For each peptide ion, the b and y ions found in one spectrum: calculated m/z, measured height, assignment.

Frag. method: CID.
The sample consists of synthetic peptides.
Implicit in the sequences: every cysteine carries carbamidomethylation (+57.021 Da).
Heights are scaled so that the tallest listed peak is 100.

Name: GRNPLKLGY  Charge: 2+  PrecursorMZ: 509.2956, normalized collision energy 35
	182.081[15] [y1]
	214.130[5] [b2]
	239.103[12] [y2]
	297.186[4] [y5^2]
	328.173[13] [b3]
	333.706[3] [b6^2]
	345.713[2] [y6^2]
	352.187[12] [y3]
	390.248[100] [b7^2]
	418.759[33] [b8^2]
	425.226[1] [b4]
	480.282[14] [y4]
	538.310[40] [b5]
	666.405[68] [b6]
	690.419[8] [y6]
	779.489[8] [b7]
	804.461[3] [y7]
	836.510[8] [b8]

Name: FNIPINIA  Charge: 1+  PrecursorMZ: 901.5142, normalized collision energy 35
	472.255[2] [b4]
	527.319[46] [y5]
	585.340[6] [b5]
	640.403[8] [y6]
	699.382[15] [b6]
	754.446[3] [y7]
	812.466[100] [b7]

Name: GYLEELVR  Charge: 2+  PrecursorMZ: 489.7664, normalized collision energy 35
	175.119[14] [y1]
	221.092[35] [b2]
	274.187[27] [y2]
	334.176[32] [b3]
	379.724[60] [y6^2]
	387.271[18] [y3]
	461.256[3] [y7^2]
	463.219[17] [b4]
	516.314[44] [y4]
	592.261[10] [b5]
	645.357[100] [y5]
	705.345[24] [b6]
	758.441[91] [y6]
	804.414[29] [b7]

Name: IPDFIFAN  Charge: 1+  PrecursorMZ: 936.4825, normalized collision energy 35
	351.166[2] [y3]
	464.250[4] [y4]
	473.239[71] [b4]
	586.324[58] [b5]
	611.319[6] [y5]
	733.392[49] [b6]
	804.429[100] [b7]
	823.398[17] [y7]

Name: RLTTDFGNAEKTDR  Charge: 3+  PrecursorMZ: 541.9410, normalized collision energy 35
	175.119[10] [y1]
	260.148[4] [y4^2]
	270.192[2] [b2]
	290.146[3] [y2]
	324.669[2] [y5^2]
	360.188[10] [y6^2]
	371.240[3] [b3]
	391.194[30] [y3]
	396.206[4] [b7^2]
	417.209[9] [y7^2]
	445.720[9] [y8^2]
	453.227[4] [b8^2]
	472.288[3] [b4]
	488.746[11] [b9^2]
	519.289[100] [y4]
	576.768[2] [y10^2]
	587.315[93] [b5]
	627.291[2] [y11^2]
	648.331[27] [y5]
	667.839[2] [b12^2]
	677.815[3] [y12^2]
	719.368[16] [y6]
	725.352[50] [b13^2]
	734.383[24] [b6]
	791.405[18] [b7]
	833.411[5] [y7]
	890.433[4] [y8]
	905.448[13] [b8]
	976.485[6] [b9]
	1105.527[9] [b10]

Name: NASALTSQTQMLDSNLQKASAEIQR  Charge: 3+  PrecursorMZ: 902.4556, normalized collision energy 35
	344.156[2] [b4]
	416.262[2] [y3]
	451.756[1] [y8^2]
	457.241[6] [b5]
	545.304[2] [y4]
	558.288[5] [b6]
	572.328[2] [y10^2]
	616.341[4] [y5]
	629.349[3] [y11^2]
	645.320[2] [b7]
	672.865[7] [y12^2]
	703.373[6] [y6]
	730.379[10] [y13^2]
	773.379[3] [b8]
	774.410[6] [y7]
	786.921[9] [y14^2]
	852.441[13] [y15^2]
	874.427[6] [b9]
	916.470[7] [y16^2]
	966.994[24] [y17^2]
	1001.997[2] [b19^2]
	1002.485[4] [b10]
	1031.023[23] [y18^2]
	1045.513[3] [b20^2]
	1074.539[70] [y19^2]
	1125.063[100] [y20^2]
	1133.526[2] [b11]
	1145.553[3] [b22^2]
	1181.605[50] [y21^2]
	1202.095[1] [b23^2]
	1217.124[37] [y22^2]
	1246.610[2] [b12]
	1260.640[33] [y23^2]
	1266.124[3] [b24^2]
	1344.723[2] [y12]
	1361.637[1] [b13]

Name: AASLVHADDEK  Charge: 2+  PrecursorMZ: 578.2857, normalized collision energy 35
	230.114[5] [b3]
	276.155[41] [y2]
	325.685[13] [b7^2]
	343.198[9] [b4]
	357.656[4] [y6^2]
	391.182[14] [y3]
	407.190[5] [y7^2]
	442.266[9] [b5]
	463.733[9] [y8^2]
	506.209[10] [y4]
	507.249[63] [y9^2]
	542.767[12] [y10^2]
	650.362[8] [b7]
	714.305[89] [y6]
	765.389[15] [b8]
	813.374[42] [y7]
	880.416[100] [b9]
	926.458[6] [y8]
	1009.458[14] [b10]
	1013.490[8] [y9]

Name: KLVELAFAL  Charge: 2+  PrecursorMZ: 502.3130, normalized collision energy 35
	203.139[24] [y2]
	242.186[3] [b2]
	341.255[13] [b3]
	350.207[30] [y3]
	401.247[8] [b7^2]
	421.245[26] [y4]
	436.766[56] [b8^2]
	470.297[17] [b4]
	534.329[10] [y5]
	583.381[34] [b5]
	654.419[45] [b6]
	663.371[11] [y6]
	762.440[4] [y7]
	801.487[60] [b7]
	872.524[100] [b8]
	875.524[1] [y8]

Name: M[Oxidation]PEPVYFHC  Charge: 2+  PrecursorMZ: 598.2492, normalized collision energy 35
	179.048[3] [y1]
	245.095[24] [b2]
	316.107[11] [y2]
	363.157[1] [y5^2]
	374.138[36] [b3]
	411.684[4] [y6^2]
	463.176[22] [y3]
	471.191[3] [b4]
	476.205[3] [y7^2]
	509.229[17] [b8^2]
	524.732[8] [y8^2]
	570.259[9] [b5]
	626.239[27] [y4]
	725.308[3] [y5]
	733.323[5] [b6]
	822.360[100] [y6]
	880.391[12] [b7]
	951.403[12] [y7]
	1017.450[7] [b8]
	1048.456[9] [y8]

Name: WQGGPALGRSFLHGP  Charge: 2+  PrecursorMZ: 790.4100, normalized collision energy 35
	310.151[7] [y3]
	315.145[2] [b2]
	372.167[2] [b3]
	423.235[1] [y4]
	429.188[1] [b4]
	570.303[4] [y5]
	576.320[5] [y11^2]
	633.341[21] [y13^2]
	635.838[4] [b12^2]
	657.336[3] [y6]
	697.370[7] [y14^2]
	704.368[95] [b13^2]
	710.362[6] [b7]
	732.878[100] [b14^2]
	767.383[7] [b8]
	813.437[2] [y7]
	870.458[13] [y8]
	923.485[3] [b9]
	983.542[4] [y9]
	1010.517[2] [b10]
	1151.632[6] [y11]
	1157.585[5] [b11]
	1208.653[2] [y12]
	1265.675[18] [y13]
	1270.669[25] [b12]
	1407.728[3] [b13]

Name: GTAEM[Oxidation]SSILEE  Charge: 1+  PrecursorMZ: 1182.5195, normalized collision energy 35
	506.192[8] [b5]
	593.224[9] [b6]
	677.335[6] [y6]
	680.256[8] [b7]
	793.340[50] [b8]
	824.371[21] [y7]
	906.424[55] [b9]
	953.413[18] [y8]
	1024.450[2] [y9]
	1035.466[100] [b10]

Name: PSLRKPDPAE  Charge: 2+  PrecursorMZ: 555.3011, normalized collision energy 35
	185.092[1] [b2]
	219.098[4] [y2]
	298.176[2] [b3]
	316.150[50] [y3]
	397.730[8] [b7^2]
	431.177[2] [y4]
	446.256[5] [b8^2]
	454.277[3] [b4]
	463.259[3] [y8^2]
	481.775[38] [b9^2]
	506.775[5] [y9^2]
	528.230[7] [y5]
	582.372[8] [b5]
	656.325[2] [y6]
	679.425[2] [b6]
	794.452[100] [b7]
	812.426[2] [y7]
	925.510[2] [y8]
	962.542[1] [b9]
	1012.542[2] [y9]

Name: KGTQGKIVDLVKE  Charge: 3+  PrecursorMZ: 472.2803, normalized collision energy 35
	148.060[10] [y1]
	186.124[12] [b2]
	244.658[5] [y4^2]
	276.155[27] [y2]
	287.171[2] [b3]
	300.677[10] [b6^2]
	302.171[7] [y5^2]
	351.705[7] [y6^2]
	357.219[29] [b7^2]
	375.224[15] [y3]
	406.753[37] [b8^2]
	408.247[17] [y7^2]
	415.230[29] [b4]
	464.267[100] [b9^2]
	488.308[29] [y4]
	500.806[12] [y9^2]
	520.809[34] [b10^2]
	564.835[27] [y10^2]
	570.343[46] [b11^2]
	600.346[41] [b6]
	603.335[76] [y5]
	615.359[37] [y11^2]
	634.390[63] [b12^2]
	643.869[88] [y12^2]
	702.403[37] [y6]
	713.430[15] [b7]
	812.499[10] [b8]
	815.487[10] [y7]
	927.526[2] [b9]
	1040.610[2] [b10]
	1139.678[7] [b11]

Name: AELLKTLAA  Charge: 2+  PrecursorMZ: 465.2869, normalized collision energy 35
	161.092[7] [y2]
	201.087[46] [b2]
	274.176[1] [y3]
	314.171[27] [b3]
	365.247[17] [y7^2]
	375.224[7] [y4]
	385.245[1] [b7^2]
	420.763[30] [b8^2]
	427.255[26] [b4]
	429.768[2] [y8^2]
	503.319[36] [y5]
	555.350[5] [b5]
	616.403[49] [y6]
	656.398[2] [b6]
	729.487[100] [y7]
	769.482[23] [b7]
	840.519[26] [b8]